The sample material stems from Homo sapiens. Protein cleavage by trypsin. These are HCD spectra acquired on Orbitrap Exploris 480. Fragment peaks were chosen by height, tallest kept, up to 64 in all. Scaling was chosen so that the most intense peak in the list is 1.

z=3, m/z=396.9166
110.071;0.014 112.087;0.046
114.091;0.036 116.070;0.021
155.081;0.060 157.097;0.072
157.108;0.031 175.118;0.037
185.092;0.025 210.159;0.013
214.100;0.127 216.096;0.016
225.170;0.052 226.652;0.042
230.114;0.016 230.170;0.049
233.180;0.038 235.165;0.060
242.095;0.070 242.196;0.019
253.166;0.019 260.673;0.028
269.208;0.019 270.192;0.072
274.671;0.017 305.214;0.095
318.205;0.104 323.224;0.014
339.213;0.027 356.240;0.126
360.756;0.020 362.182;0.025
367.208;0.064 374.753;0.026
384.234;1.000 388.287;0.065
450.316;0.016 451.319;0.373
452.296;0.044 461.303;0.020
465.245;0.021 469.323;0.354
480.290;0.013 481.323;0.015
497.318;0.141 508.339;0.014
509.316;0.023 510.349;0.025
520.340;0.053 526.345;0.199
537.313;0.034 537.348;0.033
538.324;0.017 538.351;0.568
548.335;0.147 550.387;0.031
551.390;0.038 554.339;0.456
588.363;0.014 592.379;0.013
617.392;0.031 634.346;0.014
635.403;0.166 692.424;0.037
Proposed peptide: RLNIGPSK(+304.21)
Match probability: 0.99
Stretches of unproven order: R1-L2
Peaks accounted for: 112.087 = immonium R-NH3, 155.081 = int GP, 157.097 = int PS-CO, 185.092 = int PS, 242.196 = a2, 253.166 = b2-NH3, 260.673 = y2-H2O++, 270.192 = b2, 305.214 = tag ion, 318.205 = y3++, 356.240 = a3, 367.208 = b3-NH3, 384.234 = b3, 451.319 = y1, 469.323 = a4, 480.290 = b4-NH3, 497.318 = b4, 520.340 = y2-H2O, 526.345 = a5, 537.313 = b5-NH3, 538.351 = y2, 554.339 = b5, 617.392 = y3-H2O, 635.403 = y3, 692.424 = y4